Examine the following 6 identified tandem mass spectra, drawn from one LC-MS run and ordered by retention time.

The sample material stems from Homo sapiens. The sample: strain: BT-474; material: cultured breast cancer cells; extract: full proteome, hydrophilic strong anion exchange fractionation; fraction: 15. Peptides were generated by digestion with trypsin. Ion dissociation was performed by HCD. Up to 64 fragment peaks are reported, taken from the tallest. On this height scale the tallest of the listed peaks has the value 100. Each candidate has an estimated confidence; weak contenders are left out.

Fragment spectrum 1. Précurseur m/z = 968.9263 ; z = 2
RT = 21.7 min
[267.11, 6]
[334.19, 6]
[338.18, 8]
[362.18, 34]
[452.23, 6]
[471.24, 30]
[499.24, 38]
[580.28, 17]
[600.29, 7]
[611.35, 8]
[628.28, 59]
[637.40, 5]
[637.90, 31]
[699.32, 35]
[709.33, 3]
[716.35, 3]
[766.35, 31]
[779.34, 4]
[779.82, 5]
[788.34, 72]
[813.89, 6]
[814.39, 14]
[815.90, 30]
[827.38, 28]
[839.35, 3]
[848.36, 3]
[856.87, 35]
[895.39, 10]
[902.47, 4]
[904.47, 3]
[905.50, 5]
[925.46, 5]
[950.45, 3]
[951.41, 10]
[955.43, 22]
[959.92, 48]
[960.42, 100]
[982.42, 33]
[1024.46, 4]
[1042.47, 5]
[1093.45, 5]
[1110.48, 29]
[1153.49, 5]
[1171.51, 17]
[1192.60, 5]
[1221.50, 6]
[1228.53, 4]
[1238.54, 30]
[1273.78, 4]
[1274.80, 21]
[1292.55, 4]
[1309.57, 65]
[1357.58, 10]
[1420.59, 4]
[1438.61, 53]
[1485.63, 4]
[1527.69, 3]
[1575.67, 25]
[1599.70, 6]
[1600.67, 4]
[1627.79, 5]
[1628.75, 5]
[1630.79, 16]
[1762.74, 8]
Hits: {"[Gln->pyro-Glu]-QLHHEAQQSEGEQNYR": "near certain, 99%"}
Elemental formula: C80H117N27O30
Backbone bonds with an ion: 14 of 15
Peak identities: {"internal-HE": 267.11, "a3": 334.19, "y2": 338.18, "b3": 362.18, "y3": 452.23, "a4": 471.24, "b4": 499.24, "y4": 580.28, "a5": 600.29, "b5": 628.28, "b6": 699.32, "y5": 709.33, "y6": 766.35, "y13-H2O^2": 779.34, "y13-NH3^2": 779.82, "y13^2": 788.34, "b7": 827.38, "y14-NH3^2": 848.36, "y14^2": 856.87, "y7": 895.39, "b8": 955.43, "prec-H2O^2": 959.92, "prec-NH3^2": 960.42, "y8": 982.42, "b9-H2O": 1024.46, "b9": 1042.47, "y9-NH3": 1093.45, "y9": 1110.48, "b10-H2O": 1153.49, "b10": 1171.51, "y10-NH3": 1221.50, "b11": 1228.53, "y10": 1238.54, "y11-NH3": 1292.55, "y11": 1309.57, "b12": 1357.58, "y12-H2O": 1420.59, "y12": 1438.61, "b13": 1485.63, "y13": 1575.67, "b15": 1762.74}

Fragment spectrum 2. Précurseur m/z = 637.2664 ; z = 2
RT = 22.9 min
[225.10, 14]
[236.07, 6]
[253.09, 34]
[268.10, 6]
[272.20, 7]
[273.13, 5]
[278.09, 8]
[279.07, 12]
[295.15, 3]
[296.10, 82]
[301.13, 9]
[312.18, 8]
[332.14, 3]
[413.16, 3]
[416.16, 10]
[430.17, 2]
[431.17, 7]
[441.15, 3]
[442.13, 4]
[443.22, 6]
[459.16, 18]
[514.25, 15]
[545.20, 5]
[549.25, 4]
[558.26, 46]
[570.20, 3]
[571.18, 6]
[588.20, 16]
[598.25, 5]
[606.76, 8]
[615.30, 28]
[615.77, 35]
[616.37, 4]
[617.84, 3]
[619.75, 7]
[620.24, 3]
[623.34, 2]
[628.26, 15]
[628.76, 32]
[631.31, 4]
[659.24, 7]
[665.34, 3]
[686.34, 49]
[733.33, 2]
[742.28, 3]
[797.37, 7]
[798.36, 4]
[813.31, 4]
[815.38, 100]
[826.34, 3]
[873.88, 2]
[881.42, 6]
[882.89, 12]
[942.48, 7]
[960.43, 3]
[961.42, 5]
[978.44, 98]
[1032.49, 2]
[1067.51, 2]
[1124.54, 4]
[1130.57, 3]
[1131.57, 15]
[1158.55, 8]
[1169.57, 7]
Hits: {"[Carbamyl]-DHYEATAMHR": "very likely, 90%"}
Elemental formula: C52H76N18O18S
Backbone bonds with an ion: 8 of 9
Peak identities: {"a2": 268.10, "internal-HY-CO": 273.13, "b2-H2O": 278.09, "y2-NH3": 295.15, "b2": 296.10, "internal-HY": 301.13, "y2": 312.18, "internal-HYE": 430.17, "a3": 431.17, "b3-H2O": 441.15, "y3": 443.22, "b3": 459.16, "y4": 514.25, "y9-H2O^2": 549.25, "y9^2": 558.26, "b4-H2O": 570.20, "b4": 588.20, "y5": 615.30, "prec-H2O^2": 628.26, "prec-NH3^2": 628.76, "b5": 659.24, "y6": 686.34, "b6-H2O": 742.28, "y7-H2O": 797.37, "y7-NH3": 798.36, "b7-H2O": 813.31, "y7": 815.38, "y8-H2O": 960.43, "y8-NH3": 961.42, "y8": 978.44}

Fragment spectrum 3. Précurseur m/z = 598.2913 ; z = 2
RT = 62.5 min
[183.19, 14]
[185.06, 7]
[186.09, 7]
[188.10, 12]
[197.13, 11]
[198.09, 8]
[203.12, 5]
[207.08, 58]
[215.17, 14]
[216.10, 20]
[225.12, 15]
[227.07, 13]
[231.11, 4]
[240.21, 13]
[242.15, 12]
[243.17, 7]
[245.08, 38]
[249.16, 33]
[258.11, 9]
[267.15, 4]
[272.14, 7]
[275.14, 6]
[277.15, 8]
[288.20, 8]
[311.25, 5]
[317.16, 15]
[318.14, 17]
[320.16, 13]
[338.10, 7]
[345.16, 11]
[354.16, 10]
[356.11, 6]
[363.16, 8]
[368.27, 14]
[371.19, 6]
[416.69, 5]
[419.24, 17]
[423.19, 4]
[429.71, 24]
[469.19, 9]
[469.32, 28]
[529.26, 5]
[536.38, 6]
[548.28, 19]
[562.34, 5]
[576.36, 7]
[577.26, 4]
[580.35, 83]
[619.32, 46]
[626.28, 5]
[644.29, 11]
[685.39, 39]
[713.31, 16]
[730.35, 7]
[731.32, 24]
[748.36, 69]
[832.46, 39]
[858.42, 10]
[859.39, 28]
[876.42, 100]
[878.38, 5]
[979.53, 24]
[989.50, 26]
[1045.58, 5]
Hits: {"[Carbamyl]-YIQEAEMLR": "near certain, 99%"}
Elemental formula: C51H82N14O17S
Backbone bonds with an ion: 7 of 8
Peak identities: {"b1": 207.08, "y2": 288.20, "b2": 320.16, "internal-IQE": 371.19, "y3": 419.24, "y7-H2O^2": 429.71, "y4": 548.28, "b4": 577.26, "y5": 619.32, "y6": 748.36, "y7-H2O": 858.42, "y7-NH3": 859.39, "y7": 876.42, "y8": 989.50}

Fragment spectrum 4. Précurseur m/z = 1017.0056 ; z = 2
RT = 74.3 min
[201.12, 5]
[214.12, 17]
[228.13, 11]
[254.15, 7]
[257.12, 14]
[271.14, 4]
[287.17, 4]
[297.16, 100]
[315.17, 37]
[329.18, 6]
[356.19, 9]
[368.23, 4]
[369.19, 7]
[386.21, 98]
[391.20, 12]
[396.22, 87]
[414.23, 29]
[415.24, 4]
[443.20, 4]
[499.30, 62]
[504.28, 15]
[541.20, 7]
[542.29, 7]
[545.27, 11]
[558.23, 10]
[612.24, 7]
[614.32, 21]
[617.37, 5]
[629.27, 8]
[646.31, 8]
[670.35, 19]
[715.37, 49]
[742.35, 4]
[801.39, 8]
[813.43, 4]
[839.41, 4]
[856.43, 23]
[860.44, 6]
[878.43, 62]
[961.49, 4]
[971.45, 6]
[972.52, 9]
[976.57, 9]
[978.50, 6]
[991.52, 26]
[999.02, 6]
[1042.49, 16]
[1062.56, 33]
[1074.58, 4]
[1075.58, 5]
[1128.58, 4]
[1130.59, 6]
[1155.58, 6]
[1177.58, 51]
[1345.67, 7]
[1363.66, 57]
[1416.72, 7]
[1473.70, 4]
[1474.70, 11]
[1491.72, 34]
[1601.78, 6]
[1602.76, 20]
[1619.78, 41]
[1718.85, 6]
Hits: {"[Carbamyl]-GLTVQQWDALYTDLPNR": "near certain, 99%"}
Elemental formula: C90H137N25O29
Backbone bonds with an ion: 13 of 16
Peak identities: {"internal-TV": 201.12, "b2": 214.12, "internal-VQ": 228.13, "internal-QQ": 257.12, "a3": 287.17, "b3-H2O": 297.16, "b3": 315.17, "internal-TVQ": 329.18, "internal-VQQ": 356.19, "y3-NH3": 369.19, "y3": 386.21, "b4-H2O": 396.22, "b4": 414.23, "internal-QQW": 443.20, "y4": 499.30, "b5": 542.29, "internal-QQWD": 558.23, "y5": 614.32, "b6": 670.35, "y6": 715.37, "y13-H2O^2": 801.39, "b7-NH3": 839.41, "b7": 856.43, "y7": 878.43, "b8": 971.45, "y8": 991.52, "b9": 1042.49, "y9": 1062.56, "b10": 1155.58, "y10": 1177.58, "y11": 1363.66, "y12-H2O": 1473.70, "y12-NH3": 1474.70, "y12": 1491.72, "y13-NH3": 1602.76, "y13": 1619.78, "y14": 1718.85}

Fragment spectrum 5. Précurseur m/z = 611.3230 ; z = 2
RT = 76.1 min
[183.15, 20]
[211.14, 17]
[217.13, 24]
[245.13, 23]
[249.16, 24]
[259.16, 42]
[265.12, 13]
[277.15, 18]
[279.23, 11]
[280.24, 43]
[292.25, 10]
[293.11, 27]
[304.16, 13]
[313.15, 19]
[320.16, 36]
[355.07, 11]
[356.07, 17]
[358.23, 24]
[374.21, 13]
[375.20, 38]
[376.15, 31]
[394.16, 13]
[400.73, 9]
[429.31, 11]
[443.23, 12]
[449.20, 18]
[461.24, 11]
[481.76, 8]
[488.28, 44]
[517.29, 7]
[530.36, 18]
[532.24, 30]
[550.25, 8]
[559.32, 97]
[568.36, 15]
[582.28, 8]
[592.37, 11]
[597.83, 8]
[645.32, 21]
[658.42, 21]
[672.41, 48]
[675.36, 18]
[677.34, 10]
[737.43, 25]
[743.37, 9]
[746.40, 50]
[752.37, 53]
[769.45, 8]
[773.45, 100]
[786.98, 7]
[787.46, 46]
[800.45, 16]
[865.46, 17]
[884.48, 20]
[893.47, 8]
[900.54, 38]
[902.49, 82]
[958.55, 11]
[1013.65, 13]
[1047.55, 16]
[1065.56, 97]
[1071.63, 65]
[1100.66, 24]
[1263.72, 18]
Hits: {"[Carbamyl]-IYETLALAER": "near certain, 99%"}
Elemental formula: C54H88N14O18
Backbone bonds with an ion: 8 of 9
Peak identities: {"internal-YE-CO": 265.12, "internal-YE": 293.11, "y2": 304.16, "b2": 320.16, "y3": 375.20, "internal-YET-H2O": 376.15, "internal-YET": 394.16, "b3": 449.20, "y4": 488.28, "b4-H2O": 532.24, "b4": 550.25, "y5": 559.32, "b5-H2O": 645.32, "y6": 672.41, "y7": 773.45, "y8-H2O": 884.48, "y8": 902.49, "y9": 1065.56}

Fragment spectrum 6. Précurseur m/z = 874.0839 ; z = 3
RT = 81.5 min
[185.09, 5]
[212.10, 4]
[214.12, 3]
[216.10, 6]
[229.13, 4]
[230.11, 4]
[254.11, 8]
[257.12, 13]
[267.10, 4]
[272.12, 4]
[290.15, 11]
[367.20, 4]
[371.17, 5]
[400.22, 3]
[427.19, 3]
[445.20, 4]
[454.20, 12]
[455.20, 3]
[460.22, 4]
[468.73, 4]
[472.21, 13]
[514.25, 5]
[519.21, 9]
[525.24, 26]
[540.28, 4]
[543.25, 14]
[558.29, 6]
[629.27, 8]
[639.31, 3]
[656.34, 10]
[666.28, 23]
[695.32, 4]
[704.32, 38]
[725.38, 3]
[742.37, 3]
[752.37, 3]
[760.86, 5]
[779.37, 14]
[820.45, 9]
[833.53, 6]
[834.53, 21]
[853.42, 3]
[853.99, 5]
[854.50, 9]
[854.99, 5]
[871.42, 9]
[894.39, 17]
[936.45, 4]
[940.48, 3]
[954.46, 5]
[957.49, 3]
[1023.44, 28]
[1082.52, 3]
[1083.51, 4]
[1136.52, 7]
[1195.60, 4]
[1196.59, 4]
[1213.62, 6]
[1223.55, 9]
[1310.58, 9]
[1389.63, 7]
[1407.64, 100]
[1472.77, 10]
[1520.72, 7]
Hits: {"[Carbamyl]-NVNTALNTTQIPSSIEDIFNDDR": "near certain, 99%"}
Elemental formula: C109H174N32O43
Backbone bonds with an ion: 17 of 22
Peak identities: {"internal-PS": 185.09, "internal-TQ-H2O": 212.10, "internal-VN": 214.12, "internal-NT": 216.10, "a2": 229.13, "internal-TQ": 230.11, "internal-PSS-H2O": 254.11, "b2": 257.12, "internal-PSS": 272.12, "y2": 290.15, "b3": 371.17, "internal-NTAL": 400.22, "internal-NTTQ": 445.20, "b4-H2O": 454.20, "b4": 472.21, "internal-PSSIE": 514.25, "y4": 519.21, "b5-H2O": 525.24, "b5": 543.25, "b6-NH3": 639.31, "b6": 656.34, "y5": 666.28, "y12-H2O^2": 695.32, "y12^2": 704.32, "b7-H2O": 752.37, "y13^2": 760.86, "y6": 779.37, "b8-H2O": 853.42, "b8": 871.42, "y7": 894.39, "b9-H2O": 954.46, "y8": 1023.44, "b10-H2O": 1082.52, "b10-NH3": 1083.51, "y9": 1136.52, "b11-H2O": 1195.60, "b11-NH3": 1196.59, "b11": 1213.62, "y10": 1223.55, "y11": 1310.58, "y12-H2O": 1389.63, "y12": 1407.64, "y13": 1520.72}